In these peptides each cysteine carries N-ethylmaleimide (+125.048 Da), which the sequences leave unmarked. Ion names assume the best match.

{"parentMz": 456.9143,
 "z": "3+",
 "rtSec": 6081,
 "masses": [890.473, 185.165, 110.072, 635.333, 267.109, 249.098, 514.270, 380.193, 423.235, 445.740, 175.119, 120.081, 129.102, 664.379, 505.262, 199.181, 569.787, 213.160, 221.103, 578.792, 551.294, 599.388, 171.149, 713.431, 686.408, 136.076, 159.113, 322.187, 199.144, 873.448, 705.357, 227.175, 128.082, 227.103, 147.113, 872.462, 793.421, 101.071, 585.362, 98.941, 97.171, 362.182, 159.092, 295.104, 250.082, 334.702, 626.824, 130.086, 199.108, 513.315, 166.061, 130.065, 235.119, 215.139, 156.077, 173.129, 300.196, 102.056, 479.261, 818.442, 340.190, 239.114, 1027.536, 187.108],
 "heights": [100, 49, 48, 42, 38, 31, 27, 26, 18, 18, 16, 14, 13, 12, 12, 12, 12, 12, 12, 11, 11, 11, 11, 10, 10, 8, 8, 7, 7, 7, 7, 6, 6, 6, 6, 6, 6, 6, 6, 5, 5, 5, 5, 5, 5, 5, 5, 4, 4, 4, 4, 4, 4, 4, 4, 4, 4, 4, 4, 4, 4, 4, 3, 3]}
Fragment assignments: 101.071 Imm-Q, 102.056 Imm-E, 110.072 Imm-H, 120.081 Imm-F, 175.119 y1, 185.165 a2, 199.108 internal-PE-28, 213.160 b2, 227.103 internal-PE, 235.119 internal-HP, 239.114 internal-EH-28, 249.098 internal-EH-18, 267.109 internal-EH, 322.187 y2, 340.190 internal-PEL, 362.182 internal-LEH-18, 380.193 internal-LEH, 423.235 y3, 445.740 y7(2+), 479.261 b4, 505.262 y8-18(2+), 514.270 y8(2+), 551.294 y4, 569.787 y9-18(2+), 578.792 y9(2+), 626.824 y10-17(2+), 635.333 y10(2+), 664.379 y5, 705.357 b6, 793.421 y6, 818.442 b7, 872.462 y7-18, 873.448 y7-17, 890.473 y7, 1027.536 y8
Candidate: VLEHPELQTFR
Probability: 99%
Formula: C62H97N17O18
Monoisotopic mass: 1367.7197 Da
Mass error: +1.0 ppm
Share of listed intensity explained: 75%
Bonds covered: 10 of 10
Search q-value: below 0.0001
Taxon: Drosophila melanogaster
Neutral mass: 1367.721 Da
Residues whose order the peaks leave open: none

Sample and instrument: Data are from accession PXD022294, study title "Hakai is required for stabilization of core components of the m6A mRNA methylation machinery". Species sampled: Drosophila melanogaster. Recorded for this sample: strain: S2R+; material: cells; genotype: control knockdown (lacZ dsRNA). Proteolysis: trypsin. Precursors were fragmented using HCD; instrument: Q Exactive Plus.